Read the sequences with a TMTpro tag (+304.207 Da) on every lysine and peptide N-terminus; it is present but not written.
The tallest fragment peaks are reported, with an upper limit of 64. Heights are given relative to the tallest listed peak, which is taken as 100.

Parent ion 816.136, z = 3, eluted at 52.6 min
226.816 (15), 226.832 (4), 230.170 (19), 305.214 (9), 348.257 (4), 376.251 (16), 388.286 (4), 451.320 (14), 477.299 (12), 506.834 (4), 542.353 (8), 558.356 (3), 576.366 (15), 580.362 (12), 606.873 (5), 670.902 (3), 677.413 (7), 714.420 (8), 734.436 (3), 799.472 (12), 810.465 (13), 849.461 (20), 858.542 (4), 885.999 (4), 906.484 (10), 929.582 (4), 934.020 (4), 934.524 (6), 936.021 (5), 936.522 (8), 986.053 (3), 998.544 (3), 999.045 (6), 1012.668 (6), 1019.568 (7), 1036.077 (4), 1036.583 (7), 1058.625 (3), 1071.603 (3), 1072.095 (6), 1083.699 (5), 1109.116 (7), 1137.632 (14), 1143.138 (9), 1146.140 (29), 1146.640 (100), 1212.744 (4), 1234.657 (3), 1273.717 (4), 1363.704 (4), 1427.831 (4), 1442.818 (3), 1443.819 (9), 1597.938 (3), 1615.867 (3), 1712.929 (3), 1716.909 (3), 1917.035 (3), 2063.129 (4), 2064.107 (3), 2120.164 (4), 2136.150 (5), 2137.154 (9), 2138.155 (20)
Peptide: ATVTGDGLSQEAKEK
Match probability: 99%
Runners-up: none close
Elemental formula: C87[13C]21H183N21[15N]6O35
Calculated mass: 2445.3897 Da
Cleavages seen: 14 of 14
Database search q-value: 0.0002
Neutral mass: 2445.386 Da
Peaks accounted for:
m/z 451.32: y1
m/z 580.36: y2
m/z 1012.67: y3
m/z 506.83: y3^2+
m/z 1083.70: y4
m/z 542.35: y4^2+
m/z 1212.74: y5
m/z 606.87: y5^2+
m/z 670.90: y6^2+
m/z 1427.83: y7
m/z 714.42: y7^2+
m/z 1597.94: y9
m/z 799.47: y9^2+
m/z 936.02: y12^2+
m/z 1036.08: y14^2+
m/z 376.25: b1
m/z 477.30: b2
m/z 576.37: b3
m/z 677.41: b4
m/z 734.44: b5
m/z 849.46: b6
m/z 906.48: b7
m/z 1019.57: b8
m/z 1234.66: b10
m/z 1363.70: b11
m/z 934.02: b13^2+
m/z 998.54: b14^2+
m/z 558.36: b3-18
m/z 348.26: a1
m/z 810.47: parent-17^3+
m/z 305.21: cleaved tag
m/z 934.52: b13^2+ iso1
m/z 936.52: y12^2+ iso1
m/z 999.05: b14^2+ iso1
m/z 1036.58: y14^2+ iso1

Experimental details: Proteolysis was carried out with trypsin. Which instrument? Orbitrap Fusion Lumos.